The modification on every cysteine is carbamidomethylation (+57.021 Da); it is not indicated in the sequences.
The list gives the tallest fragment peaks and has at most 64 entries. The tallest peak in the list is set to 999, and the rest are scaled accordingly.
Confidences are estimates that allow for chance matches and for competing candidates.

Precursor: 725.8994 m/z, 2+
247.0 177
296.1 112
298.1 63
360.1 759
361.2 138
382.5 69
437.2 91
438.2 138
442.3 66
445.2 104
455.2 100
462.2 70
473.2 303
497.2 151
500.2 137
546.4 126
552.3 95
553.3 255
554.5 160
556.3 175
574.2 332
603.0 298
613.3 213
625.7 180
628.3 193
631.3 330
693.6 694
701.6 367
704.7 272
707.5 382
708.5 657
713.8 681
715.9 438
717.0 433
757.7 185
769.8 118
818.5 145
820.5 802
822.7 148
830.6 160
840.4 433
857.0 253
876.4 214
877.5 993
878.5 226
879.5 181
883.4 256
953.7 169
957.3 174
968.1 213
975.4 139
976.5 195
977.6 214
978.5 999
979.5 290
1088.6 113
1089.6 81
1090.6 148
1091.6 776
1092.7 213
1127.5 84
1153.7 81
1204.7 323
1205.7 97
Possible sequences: {"M[Oxidation]VIITGPPEAQFK[Label:2H(4)]": "confident"}
Elemental formula: C66H103[2H]4N15O19S
Calculated monoisotopic mass: 1449.7839 Da
Mass error: +0.2 ppm
Explained intensity: 47%
Backbone bonds with an ion: 7 of 12
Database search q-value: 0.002
Order not fixed by the main ion series: M1-V2, P7-E9, A10-Q11, F12-K13
Labelled peaks:
b(2): 247.0
y(2): 298.1
b(3): 360.1
b(3) iso1: 361.2
a(4): 445.2
b(4)-H2O: 455.2
b(4): 473.2
y(4): 497.2
y(10) 2+ or a(5): 546.4
b(5)-H2O: 556.3
b(5): 574.2
y(11) 2+: 603.0
b(6)-H2O: 613.3
b(6): 631.3
y(7): 820.5
y(8): 877.5
y(8) iso1: 878.5
y(9): 978.5
y(9) iso1: 979.5
y(10): 1091.6
y(10) iso1: 1092.7
b(11): 1153.7
y(11): 1204.7
y(11) iso1: 1205.7

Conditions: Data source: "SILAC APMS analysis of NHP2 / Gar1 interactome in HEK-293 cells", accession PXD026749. The sample was taken from Homo sapiens. The sample: strain: HEK293 Flp-In T-REx; material: GFP-Trap immunoprecipitate from whole-cell extract; treatment: doxycycline induction of GFP-tagged bait; time: 3 h induction; extract: SDS-PAGE gel slices, in-gel trypsin digest; mixed silac conditions: parental control cells (light), GFP-NHP2 (medium), GFP-GAR1 (heavy). Proteolysis: trypsin. For these measurements the instrument was LTQ Orbitrap Elite. Expect fragment mass errors of up to 0.5 m/z.